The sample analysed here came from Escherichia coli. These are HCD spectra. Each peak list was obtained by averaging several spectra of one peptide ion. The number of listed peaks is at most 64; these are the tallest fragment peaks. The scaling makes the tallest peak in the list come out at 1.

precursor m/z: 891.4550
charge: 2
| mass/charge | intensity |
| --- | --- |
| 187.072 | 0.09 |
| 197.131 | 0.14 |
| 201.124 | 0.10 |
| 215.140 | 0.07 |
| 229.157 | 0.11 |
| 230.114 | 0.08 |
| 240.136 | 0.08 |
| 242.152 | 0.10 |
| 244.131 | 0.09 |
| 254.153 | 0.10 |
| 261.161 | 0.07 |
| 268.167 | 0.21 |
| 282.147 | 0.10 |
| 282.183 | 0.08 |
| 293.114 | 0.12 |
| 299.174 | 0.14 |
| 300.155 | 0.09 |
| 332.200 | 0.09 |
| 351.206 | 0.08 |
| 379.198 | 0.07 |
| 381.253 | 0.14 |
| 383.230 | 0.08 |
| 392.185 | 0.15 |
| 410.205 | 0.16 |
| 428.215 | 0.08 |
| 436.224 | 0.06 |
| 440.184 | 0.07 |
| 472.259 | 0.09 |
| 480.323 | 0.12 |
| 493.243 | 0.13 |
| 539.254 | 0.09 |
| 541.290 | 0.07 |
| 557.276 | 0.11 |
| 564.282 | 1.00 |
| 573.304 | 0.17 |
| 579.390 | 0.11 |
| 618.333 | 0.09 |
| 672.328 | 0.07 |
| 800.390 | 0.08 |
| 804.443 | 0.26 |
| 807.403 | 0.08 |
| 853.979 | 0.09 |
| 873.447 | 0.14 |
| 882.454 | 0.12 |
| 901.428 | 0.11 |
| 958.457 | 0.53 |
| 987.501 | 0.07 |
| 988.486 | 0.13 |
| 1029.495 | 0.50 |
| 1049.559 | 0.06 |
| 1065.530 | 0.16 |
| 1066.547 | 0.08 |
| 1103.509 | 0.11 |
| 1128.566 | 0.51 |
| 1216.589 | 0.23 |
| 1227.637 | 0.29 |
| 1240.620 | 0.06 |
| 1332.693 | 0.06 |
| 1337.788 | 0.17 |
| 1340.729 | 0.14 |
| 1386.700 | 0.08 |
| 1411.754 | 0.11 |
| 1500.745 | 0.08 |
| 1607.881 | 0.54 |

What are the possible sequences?
PAINGILDDGKDTPAER, probability 0.99

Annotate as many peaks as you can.
m/z 1216.589: y11
m/z 573.304: y5
m/z 873.447: y8
m/z 988.486: y9
m/z 882.454: precursor-H2O(2+)
m/z 1103.509: y10
m/z 472.259: y4
m/z 1500.745: y14
m/z 807.403: y15(2+)
m/z 1386.700: y13
m/z 282.183: b3
m/z 428.215: y8-H2O(2+)
m/z 379.198: b4-NH3
m/z 436.224: b5-NH3

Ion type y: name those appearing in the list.
y4, y5, y8, y9, y10, y11, y13, y14 and y15.

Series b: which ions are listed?
b3.

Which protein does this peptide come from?
Elongation factor G (fusA, P0A6M8), residues 293 to 309.